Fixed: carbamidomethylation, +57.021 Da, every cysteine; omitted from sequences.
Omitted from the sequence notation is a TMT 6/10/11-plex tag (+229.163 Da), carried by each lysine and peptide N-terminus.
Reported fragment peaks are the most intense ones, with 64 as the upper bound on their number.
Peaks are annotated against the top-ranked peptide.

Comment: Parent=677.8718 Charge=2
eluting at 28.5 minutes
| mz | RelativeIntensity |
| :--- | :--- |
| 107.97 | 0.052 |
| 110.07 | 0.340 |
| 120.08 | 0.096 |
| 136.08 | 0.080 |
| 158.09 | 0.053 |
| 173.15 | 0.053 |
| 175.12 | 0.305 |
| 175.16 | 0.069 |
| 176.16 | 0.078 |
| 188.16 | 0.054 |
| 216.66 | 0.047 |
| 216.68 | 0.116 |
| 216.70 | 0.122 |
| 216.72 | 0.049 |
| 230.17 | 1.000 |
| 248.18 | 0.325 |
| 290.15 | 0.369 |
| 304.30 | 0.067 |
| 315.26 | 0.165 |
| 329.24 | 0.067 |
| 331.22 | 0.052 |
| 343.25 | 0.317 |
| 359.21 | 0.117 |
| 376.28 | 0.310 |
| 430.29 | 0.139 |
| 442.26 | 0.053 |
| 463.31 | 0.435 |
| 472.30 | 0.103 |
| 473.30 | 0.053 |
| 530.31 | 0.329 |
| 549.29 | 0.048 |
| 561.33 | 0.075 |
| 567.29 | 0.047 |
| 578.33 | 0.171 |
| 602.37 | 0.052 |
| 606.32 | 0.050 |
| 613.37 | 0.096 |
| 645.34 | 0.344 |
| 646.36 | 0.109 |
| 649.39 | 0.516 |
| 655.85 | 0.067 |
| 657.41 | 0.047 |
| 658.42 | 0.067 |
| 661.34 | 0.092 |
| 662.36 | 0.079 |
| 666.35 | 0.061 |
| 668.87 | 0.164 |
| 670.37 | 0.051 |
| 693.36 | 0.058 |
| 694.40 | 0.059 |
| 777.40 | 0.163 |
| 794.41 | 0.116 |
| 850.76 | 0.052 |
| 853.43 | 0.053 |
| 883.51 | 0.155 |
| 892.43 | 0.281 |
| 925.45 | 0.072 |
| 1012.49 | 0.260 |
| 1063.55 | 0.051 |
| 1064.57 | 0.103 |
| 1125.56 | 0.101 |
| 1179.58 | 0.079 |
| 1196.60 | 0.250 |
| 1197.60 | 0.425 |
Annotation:
230.17 → cleaved tag
315.26 → a1
343.25 → b1
376.28 → y1
430.29 → b2
463.31 → y2
561.33 → b3
578.33 → y3
668.87 → prec-H2O²⁺
693.36 → y4
777.40 → b5
794.41 → y5
892.43 → b6
925.45 → y6
1012.49 → y7
Candidates, best first:
- LSMTDDSK	99%
Modifications: only the fixed ones | Elemental formula: C51[13C]8H101N11[15N]2O20S | Error: +5.5 ppm | Backbone bonds with an ion: 7 of 7 | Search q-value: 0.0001 | Precursor neutral mass: 1353.729 Da | Order not fixed by the main ion series: none

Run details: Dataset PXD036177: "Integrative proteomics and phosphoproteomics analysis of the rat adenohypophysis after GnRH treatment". organism=Rattus norvegicus. Sample details: material: adenohypophysis; multiplexed conditions: negative control and GnRH (gonadorelin) treated. The digestion used trypsin. Acquired on Q Exactive HF with HCD.